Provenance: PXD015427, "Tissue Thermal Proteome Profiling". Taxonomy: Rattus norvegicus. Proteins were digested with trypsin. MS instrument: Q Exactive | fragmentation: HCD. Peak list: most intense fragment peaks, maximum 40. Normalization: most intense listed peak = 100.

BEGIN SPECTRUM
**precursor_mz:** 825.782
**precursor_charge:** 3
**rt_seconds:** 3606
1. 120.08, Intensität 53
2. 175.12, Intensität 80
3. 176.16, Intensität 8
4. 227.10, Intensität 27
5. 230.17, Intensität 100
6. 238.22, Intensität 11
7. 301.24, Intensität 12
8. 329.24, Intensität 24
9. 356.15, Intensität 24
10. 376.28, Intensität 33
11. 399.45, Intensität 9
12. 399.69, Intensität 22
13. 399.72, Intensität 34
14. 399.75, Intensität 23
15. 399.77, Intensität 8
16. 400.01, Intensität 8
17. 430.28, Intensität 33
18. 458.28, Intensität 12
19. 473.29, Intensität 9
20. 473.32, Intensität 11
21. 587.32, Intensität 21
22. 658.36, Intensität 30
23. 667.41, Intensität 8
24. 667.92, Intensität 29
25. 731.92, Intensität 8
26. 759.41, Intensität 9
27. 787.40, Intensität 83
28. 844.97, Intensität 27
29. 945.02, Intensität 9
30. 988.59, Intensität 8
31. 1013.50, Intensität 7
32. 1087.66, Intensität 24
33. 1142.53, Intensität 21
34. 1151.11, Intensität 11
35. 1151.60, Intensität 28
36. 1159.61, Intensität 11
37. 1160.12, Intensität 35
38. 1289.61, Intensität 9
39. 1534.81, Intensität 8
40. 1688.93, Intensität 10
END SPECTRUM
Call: [+229.1629]-VEEAEPEEFVVEK[+229.1629]VLDR - high, 99%
Bonds covered: 12 of 16
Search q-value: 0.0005
Observed mass: 2474.324 Da
Ions assigned: 175.12 y1; 430.28 y5^2; 988.59 y6; 1087.66 y7; 667.41 y9^2; 731.92 y10^2; 1688.93 y12; 844.97 y12^2; 945.02 y14^2; 329.24 b1; 458.28 b2; 587.32 b3; 658.36 b4; 787.40 b5; 1013.50 b7; 1142.53 b8; 1289.61 b9; 1151.11 b16^2; 301.24 a1; 759.41 a5; 227.10 internal-EP; 356.15 internal-EPE; 120.08 F immonium; 230.17 tag ion; 1151.60 b16^2 13C